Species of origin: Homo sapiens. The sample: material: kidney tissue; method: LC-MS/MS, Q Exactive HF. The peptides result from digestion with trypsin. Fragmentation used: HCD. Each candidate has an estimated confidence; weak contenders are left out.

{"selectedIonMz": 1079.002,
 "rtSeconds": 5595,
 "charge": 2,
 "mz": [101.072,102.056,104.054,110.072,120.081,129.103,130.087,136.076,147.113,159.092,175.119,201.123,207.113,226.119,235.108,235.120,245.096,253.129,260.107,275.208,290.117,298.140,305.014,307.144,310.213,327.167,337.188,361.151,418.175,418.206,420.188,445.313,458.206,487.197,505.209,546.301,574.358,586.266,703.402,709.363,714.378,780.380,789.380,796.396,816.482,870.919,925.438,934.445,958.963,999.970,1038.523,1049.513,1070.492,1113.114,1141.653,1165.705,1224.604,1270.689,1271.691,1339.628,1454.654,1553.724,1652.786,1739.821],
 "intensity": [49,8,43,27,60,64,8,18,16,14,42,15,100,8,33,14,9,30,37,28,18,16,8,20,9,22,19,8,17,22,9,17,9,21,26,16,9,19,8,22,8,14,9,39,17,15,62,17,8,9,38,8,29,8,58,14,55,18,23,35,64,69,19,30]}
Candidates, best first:
* SAMQSVVDDWIESYKQDR (firm)
Modified residues: none; Molecular formula: C92H141N25O33S; Calculated monoisotopic mass: 2155.9844 Da; Protein: Cohesin subunit SA-1 (STAG1, Q8WVM7); Protein positions: 96-113; Protein's organism: Homo sapiens; Stretches of unproven order: S1-A2, Q16-D17
Peak assignments: 175.119 (y1), 418.206 (y3), 546.301 (y4), 709.363 (y5), 796.396 (y6), 925.438 (y7), 1038.523 (y8), 1224.604 (y9), 1339.628 (y10), 1454.654 (y11), 1553.724 (y12), 1652.786 (y13), 999.970 (y16(2+)), 290.117 (b3), 418.175 (b4), 505.209 (b5), 487.197 (b5-18), 586.266 (b6-18), 1070.492 (precursor-17(2+)), 260.107 (internal-MQ), 101.072 (immonium Q), 102.056 (immonium E), 104.054 (immonium M), 136.076 (immonium Y), 159.092 (immonium W)